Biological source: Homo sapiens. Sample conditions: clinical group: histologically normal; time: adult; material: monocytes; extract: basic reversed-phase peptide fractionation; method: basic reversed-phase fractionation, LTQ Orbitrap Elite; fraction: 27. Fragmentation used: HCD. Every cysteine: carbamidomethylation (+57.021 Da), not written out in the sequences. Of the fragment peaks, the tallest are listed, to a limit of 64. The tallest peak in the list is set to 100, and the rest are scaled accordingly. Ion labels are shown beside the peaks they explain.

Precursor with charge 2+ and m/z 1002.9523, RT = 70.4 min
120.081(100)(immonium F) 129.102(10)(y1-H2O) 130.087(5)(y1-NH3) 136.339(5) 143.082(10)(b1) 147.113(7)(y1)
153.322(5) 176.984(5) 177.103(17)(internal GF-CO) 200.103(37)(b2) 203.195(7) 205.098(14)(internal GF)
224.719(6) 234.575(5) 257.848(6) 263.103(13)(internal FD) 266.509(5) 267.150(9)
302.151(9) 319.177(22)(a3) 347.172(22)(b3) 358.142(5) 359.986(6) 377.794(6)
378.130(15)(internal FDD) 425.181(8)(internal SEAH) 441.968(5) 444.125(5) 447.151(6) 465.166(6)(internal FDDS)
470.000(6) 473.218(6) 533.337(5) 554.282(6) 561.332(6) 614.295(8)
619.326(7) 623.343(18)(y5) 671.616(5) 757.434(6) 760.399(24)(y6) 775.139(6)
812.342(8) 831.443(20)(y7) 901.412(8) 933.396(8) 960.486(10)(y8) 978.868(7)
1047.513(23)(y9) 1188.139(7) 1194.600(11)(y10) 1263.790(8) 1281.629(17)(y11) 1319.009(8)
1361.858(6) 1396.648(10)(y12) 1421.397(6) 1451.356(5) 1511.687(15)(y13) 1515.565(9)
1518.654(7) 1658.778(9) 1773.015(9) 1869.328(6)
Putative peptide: (+43.01)-VGFFDDSFSEAHSEFLK, near certain, 99%
Mods: carbamylation on the N-terminus
Elemental formula: C92H125N21O30
Cleavages seen: 13 of 16
Protein match: Protein disulfide-isomerase A3 (PDIA3, P30101)
Organism: Homo sapiens
Measured neutral mass: 2003.890 Da
Order taken from the database: S13-L16